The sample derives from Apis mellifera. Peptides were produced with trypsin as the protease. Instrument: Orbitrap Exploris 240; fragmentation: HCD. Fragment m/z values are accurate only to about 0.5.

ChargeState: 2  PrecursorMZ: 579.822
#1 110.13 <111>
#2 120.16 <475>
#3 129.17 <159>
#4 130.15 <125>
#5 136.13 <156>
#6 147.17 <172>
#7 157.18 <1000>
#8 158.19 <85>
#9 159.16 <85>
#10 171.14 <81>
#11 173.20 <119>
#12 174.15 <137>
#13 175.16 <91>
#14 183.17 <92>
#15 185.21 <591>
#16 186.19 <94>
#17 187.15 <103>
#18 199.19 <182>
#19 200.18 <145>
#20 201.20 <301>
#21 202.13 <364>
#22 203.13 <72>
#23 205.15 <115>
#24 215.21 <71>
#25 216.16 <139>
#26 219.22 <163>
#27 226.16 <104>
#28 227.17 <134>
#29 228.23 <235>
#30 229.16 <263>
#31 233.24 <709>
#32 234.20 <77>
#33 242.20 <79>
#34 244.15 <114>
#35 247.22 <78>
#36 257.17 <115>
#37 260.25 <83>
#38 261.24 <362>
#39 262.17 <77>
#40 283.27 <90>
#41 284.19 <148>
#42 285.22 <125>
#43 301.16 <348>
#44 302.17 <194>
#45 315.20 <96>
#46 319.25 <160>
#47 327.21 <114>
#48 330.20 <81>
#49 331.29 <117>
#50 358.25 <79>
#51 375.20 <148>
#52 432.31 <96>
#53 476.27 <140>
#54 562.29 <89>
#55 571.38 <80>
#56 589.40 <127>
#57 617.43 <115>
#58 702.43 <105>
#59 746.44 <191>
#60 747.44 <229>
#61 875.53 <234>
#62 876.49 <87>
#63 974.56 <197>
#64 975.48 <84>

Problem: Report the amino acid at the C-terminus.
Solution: Lysine, K.

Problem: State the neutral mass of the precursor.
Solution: Multiplying (m/z − 1.00728) by 2 gives a neutral mass of 1157.629 Da.

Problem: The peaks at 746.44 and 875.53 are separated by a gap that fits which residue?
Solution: Gap of 129.09 observed, consistent with residue mass 129.04 for glutamate (E).

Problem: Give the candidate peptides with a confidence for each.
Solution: AIVEEANTAIK
Confidence: secure

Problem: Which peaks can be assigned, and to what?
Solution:
y1 147.17
y2 260.25
y3 331.29
y4 432.31
y6 617.43
y7 746.44
y8 875.53
y9 974.56
b2 185.21
b3 284.19
y1-H2O 129.17
y2-H2O 242.20
a2 157.18
y8 isotope 876.49
y9 isotope 975.48

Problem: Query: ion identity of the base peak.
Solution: mz=157.18; ion=a2; description=the first 2 residues (AI), charge 1+, minus CO